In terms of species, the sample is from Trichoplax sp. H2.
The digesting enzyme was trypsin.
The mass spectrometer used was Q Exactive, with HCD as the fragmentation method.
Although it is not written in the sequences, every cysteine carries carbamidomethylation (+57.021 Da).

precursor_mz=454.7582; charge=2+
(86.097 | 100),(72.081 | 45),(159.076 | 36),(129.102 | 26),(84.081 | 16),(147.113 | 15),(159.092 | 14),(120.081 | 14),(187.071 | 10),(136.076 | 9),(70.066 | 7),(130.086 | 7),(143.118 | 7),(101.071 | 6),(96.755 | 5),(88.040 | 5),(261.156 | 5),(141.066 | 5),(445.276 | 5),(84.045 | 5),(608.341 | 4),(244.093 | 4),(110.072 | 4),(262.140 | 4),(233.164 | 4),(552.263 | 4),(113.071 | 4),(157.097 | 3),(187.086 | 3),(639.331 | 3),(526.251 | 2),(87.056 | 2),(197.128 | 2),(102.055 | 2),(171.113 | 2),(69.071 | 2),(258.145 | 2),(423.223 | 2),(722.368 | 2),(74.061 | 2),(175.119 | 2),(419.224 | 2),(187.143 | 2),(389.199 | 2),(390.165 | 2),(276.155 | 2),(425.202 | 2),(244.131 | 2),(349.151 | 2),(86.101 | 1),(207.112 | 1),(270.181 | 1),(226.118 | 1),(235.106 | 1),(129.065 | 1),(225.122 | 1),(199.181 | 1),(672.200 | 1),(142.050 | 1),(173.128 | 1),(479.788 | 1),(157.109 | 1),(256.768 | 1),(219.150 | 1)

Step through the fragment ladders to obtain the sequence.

Taking the precursor at m/z 454.7582 with its charge of 2+, we get a neutral mass of 907.502 Da.

We read the y series from the C-terminus, starting from water plus a proton (19.018):
y1 147.113: +128.095 = K
y2 262.140: +115.027 = D
y3 425.202: +163.062 = Y
y4 526.251: +101.049 = T
y5 639.331: +113.080 = L/I
The gap from the last y ion to the whole peptide (MH+) is 269.18, which corresponds to a gap, perhaps L/I + R

b series | from N-terminus | start H+ (1.007):
b? 157.097: +156.090 = a gap, perhaps R, or G + V
b? 270.181: +113.084 = L/I

From these steps alone: [gap 156.090]LLTYDK. Leu and Ile weigh the same, so both are written L.

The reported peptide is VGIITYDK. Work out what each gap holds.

156.090 Da is VG, whose residues add up to 156.090.
The whole peptide comes to 907.501 Da, against 907.502 measured.

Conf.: 98%
What each peak is:
147.113	y1
262.140	y2
425.202	y3
526.251	y4
639.331	y5
157.097	b2
270.181	b3
130.086	y1-NH3
244.131	y2-H2O
129.102	a2
143.118	int GI-CO
171.113	int GI
72.081	immonium V
74.061	immonium T
84.081	immonium K-NH3
86.097	immonium L/I
88.040	immonium D
136.076	immonium Y
Probable second peptide in the scan: DAGLEFEK (2+), giving b2 187.071, b3 244.093, y2 276.155, y3 423.223, y4 552.263, y6 722.368